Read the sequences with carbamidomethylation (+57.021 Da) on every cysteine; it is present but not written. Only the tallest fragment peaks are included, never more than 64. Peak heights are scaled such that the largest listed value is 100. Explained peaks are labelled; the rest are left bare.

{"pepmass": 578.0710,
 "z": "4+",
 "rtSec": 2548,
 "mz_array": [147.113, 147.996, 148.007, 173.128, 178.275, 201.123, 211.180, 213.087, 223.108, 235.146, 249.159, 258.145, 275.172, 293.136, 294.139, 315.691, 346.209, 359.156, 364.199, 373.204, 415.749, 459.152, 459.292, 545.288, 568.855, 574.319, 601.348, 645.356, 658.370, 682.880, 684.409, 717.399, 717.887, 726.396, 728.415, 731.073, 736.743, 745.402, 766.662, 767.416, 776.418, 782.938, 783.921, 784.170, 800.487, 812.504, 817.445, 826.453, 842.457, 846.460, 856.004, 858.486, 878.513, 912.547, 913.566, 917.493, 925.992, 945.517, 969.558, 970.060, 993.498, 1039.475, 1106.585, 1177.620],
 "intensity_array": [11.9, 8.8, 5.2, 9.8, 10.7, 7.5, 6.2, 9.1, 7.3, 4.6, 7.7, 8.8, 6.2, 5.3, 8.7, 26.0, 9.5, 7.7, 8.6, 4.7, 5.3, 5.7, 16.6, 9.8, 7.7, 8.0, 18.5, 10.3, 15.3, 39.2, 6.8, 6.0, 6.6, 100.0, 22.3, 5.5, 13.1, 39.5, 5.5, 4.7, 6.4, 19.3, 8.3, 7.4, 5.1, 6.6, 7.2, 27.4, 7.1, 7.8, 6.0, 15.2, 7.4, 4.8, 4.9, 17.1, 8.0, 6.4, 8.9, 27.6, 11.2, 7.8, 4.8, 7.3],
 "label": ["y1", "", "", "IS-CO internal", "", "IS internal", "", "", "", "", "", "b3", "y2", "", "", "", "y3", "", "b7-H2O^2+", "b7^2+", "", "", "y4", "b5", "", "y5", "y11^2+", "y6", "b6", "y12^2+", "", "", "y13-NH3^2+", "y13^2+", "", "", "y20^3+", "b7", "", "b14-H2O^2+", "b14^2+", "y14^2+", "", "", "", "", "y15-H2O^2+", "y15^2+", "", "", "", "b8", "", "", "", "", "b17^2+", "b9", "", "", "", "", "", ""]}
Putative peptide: TGVRMISLSYSRISLADIAQK
Probability correct: 99%
Calculated mass: 2308.2573 Da; Intensity explained: 58%; Cleavages seen: 15 of 20; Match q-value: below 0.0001; Precursor neutral mass: 2308.255 Da; Residues whose order the peaks leave open: G2-V3, R4-M5, S11-S14

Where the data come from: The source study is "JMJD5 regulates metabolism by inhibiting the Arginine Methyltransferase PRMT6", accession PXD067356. Species listed for the study: Homo sapiens and Mus musculus. The sample: genotype: JMJD5 wild type. Enzyme: trypsin. Run on Orbitrap Fusion Lumos, fragmented with HCD.